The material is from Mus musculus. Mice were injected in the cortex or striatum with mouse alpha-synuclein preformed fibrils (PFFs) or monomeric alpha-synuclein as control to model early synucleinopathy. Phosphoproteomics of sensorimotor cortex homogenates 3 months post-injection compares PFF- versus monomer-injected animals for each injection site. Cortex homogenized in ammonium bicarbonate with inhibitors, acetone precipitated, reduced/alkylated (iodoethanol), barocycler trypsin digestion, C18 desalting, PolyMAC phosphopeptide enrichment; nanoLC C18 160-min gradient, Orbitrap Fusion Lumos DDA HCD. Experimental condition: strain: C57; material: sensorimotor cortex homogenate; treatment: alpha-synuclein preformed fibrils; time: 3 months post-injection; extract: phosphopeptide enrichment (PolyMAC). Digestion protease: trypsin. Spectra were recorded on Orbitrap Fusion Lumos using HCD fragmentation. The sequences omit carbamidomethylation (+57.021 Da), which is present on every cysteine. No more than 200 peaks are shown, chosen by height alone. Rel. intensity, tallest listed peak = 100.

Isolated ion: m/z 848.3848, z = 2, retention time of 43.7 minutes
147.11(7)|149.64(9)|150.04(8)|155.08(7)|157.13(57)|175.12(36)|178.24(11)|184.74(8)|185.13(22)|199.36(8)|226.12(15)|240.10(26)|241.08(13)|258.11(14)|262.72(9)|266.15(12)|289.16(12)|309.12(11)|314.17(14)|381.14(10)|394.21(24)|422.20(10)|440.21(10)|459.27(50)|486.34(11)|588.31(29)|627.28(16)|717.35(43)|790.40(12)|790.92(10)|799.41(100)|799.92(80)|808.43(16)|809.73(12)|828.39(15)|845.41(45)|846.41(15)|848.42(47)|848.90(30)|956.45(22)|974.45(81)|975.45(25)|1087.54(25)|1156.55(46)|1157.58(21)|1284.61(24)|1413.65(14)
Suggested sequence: AIEQS(ph)IEQEEGLNR
Confidence: 99%
PTMs: phosphorylation on S5
Calculated mass: 1694.7513 Da
Precursor mass error: +2.2 ppm
Cleavages seen: 10 of 13
Protein: Syntaxin-1B (Stx1b, P61264)
Position in protein: 94-107
Ions assigned: 157.13 = a2, 175.12 = y1, 185.13 = b2, 240.10 = internal EQ-H2O, 258.11 = internal EQ, 289.16 = y2, 314.17 = b3, 459.27 = y4, 588.31 = y5, 717.35 = y6, 828.39 = y7-NH3, 845.41 = y7, 846.41 = y7 M+1, 956.45 = y8-H2O, 974.45 = y8, 975.45 = y8 M+1, 1087.54 = y9, 1156.55 = y10-H3PO4, 1284.61 = y11-H3PO4, 1413.65 = y12-H3PO4